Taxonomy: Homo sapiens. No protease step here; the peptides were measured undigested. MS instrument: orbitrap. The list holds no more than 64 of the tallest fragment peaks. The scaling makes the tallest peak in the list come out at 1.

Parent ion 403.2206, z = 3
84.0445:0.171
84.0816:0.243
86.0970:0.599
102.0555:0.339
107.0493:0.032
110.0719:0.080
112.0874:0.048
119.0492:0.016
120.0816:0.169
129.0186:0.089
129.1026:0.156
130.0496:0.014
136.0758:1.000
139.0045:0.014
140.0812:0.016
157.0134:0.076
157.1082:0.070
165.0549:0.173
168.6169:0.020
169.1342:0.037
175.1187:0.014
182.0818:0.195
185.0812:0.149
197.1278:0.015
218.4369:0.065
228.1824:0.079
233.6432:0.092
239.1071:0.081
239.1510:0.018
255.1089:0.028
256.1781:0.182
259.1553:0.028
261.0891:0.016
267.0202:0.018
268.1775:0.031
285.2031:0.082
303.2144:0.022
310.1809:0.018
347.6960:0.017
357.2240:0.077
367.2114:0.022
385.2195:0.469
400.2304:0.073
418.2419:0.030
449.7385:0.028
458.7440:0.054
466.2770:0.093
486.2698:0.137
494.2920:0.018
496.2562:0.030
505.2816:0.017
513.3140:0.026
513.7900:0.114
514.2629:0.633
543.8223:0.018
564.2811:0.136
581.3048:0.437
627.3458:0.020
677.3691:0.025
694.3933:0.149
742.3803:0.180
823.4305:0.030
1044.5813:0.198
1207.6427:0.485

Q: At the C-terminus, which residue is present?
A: Y = tyrosine.

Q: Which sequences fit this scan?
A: RVEELDRKY
Estimated probability: 99%

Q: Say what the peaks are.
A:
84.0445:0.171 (immonium E-H2O)
84.0816:0.243 (immonium K-NH3)
86.0970:0.599 (immonium L/I)
102.0555:0.339 (immonium E)
107.0493:0.032 (unassigned)
110.0719:0.080 (unassigned)
112.0874:0.048 (immonium R-NH3)
119.0492:0.016 (unassigned)
120.0816:0.169 (unassigned)
129.0186:0.089 (unassigned)
129.1026:0.156 (unassigned)
130.0496:0.014 (unassigned)
136.0758:1.000 (immonium Y)
139.0045:0.014 (unassigned)
140.0812:0.016 (unassigned)
157.0134:0.076 (unassigned)
157.1082:0.070 (unassigned)
165.0549:0.173 (unassigned)
168.6169:0.020 (unassigned)
169.1342:0.037 (unassigned)
175.1187:0.014 (unassigned)
182.0818:0.195 (y1)
185.0812:0.149 (unassigned)
197.1278:0.015 (unassigned)
218.4369:0.065 (unassigned)
228.1824:0.079 (a2)
233.6432:0.092 (y3++)
239.1071:0.081 (unassigned)
239.1510:0.018 (b2-NH3)
255.1089:0.028 (unassigned)
256.1781:0.182 (b2)
259.1553:0.028 (unassigned)
261.0891:0.016 (unassigned)
267.0202:0.018 (unassigned)
268.1775:0.031 (unassigned)
285.2031:0.082 (RK internal)
303.2144:0.022 (unassigned)
310.1809:0.018 (y2)
347.6960:0.017 (y5++)
357.2240:0.077 (a3)
367.2114:0.022 (b3-H2O)
385.2195:0.469 (b3)
400.2304:0.073 (DRK internal)
418.2419:0.030 (unassigned)
449.7385:0.028 (b7++)
458.7440:0.054 (unassigned)
466.2770:0.093 (y3)
486.2698:0.137 (a4)
494.2920:0.018 (unassigned)
496.2562:0.030 (b4-H2O)
505.2816:0.017 (b8-NH3++)
513.3140:0.026 (LDRK internal)
513.7900:0.114 (b8++)
514.2629:0.633 (b4)
543.8223:0.018 (unassigned)
564.2811:0.136 (y4-NH3)
581.3048:0.437 (y4)
627.3458:0.020 (b5)
677.3691:0.025 (y5-NH3)
694.3933:0.149 (y5)
742.3803:0.180 (b6)
823.4305:0.030 (y6)
1044.5813:0.198 (unassigned)
1207.6427:0.485 (p)